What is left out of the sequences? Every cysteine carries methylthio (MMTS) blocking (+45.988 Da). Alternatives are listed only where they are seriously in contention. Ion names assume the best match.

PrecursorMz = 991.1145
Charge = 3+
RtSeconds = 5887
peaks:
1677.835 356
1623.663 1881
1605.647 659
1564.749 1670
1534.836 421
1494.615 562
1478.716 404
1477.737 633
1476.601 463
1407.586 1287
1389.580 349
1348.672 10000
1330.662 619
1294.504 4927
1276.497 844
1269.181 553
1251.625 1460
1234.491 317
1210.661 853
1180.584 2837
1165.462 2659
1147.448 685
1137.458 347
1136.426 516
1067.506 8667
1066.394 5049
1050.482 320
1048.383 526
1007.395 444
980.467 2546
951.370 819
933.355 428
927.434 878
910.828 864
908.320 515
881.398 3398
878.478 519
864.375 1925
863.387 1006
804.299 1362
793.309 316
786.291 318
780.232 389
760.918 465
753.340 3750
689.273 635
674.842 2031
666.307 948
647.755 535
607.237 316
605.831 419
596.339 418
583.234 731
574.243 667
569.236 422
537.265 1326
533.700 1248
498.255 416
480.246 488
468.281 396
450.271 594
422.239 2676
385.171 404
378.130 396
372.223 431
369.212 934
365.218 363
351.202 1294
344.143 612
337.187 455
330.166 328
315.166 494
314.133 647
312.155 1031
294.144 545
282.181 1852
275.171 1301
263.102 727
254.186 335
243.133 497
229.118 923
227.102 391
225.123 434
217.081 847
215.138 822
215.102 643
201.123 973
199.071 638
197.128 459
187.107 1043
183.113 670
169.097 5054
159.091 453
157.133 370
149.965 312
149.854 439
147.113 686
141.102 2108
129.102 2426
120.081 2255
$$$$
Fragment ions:
y1	147.113
y3	275.171
y4	422.239
y5	537.265
y6	666.307
y7	753.340
y8	881.398
y9	980.467
y10	1067.506
y11	1180.584
y12	1251.625
y13	1348.672
y13++	674.842
y15	1564.749
y16	1677.835
b6	574.243
b7	689.273
b8	804.299
b9	951.370
b10	1066.394
b10++	533.700
b11	1165.462
b11++	583.234
b12	1294.504
b12++	647.755
b13	1407.586
b14	1494.615
b15	1623.663
y1-H2O	129.102
y2-NH3	201.123
y8-H2O	863.387
y8-NH3	864.375
y10-NH3	1050.482
y13-H2O	1330.662
b8-H2O	786.291
b9-H2O	933.355
b10-H2O	1048.383
b11-H2O	1147.448
b12-H2O	1276.497
b13-H2O	1389.580
b14-H2O	1476.601
b15-H2O	1605.647
int PA-CO	141.102
int PA	169.097
int SV	187.107
int SE-H2O	199.071
int DV	215.102
int EI-CO	215.138
int SE	217.081
int EI-H2O	225.123
int EP	227.102
int VE	229.118
int EI	243.133
int DF	263.102
int PAI	282.181
int EIS-H2O	312.155
int SEP	314.133
int SVQ	315.166
int EIS	330.166
int DVE	344.143
int PAIS	369.212
int DDF	378.130
int SEPA	385.171
int PAISV	468.281
int PAISVQ	596.339
imm F	120.081
Candidate peptides: {"GTKGDDDDFDVEISEPAISVQSEDFGAK": 0.99}
PTMs: none | Molecular formula: C126H191N31O52 | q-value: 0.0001 | Measured neutral mass: 2970.322 Da | Residues the ladder does not order: G1-D6, G26-A27

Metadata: Derived from Marchantia polymorpha. Digestion of the proteins employed trypsin. MS instrument: Orbitrap Exploris 480 | fragmentation: HCD.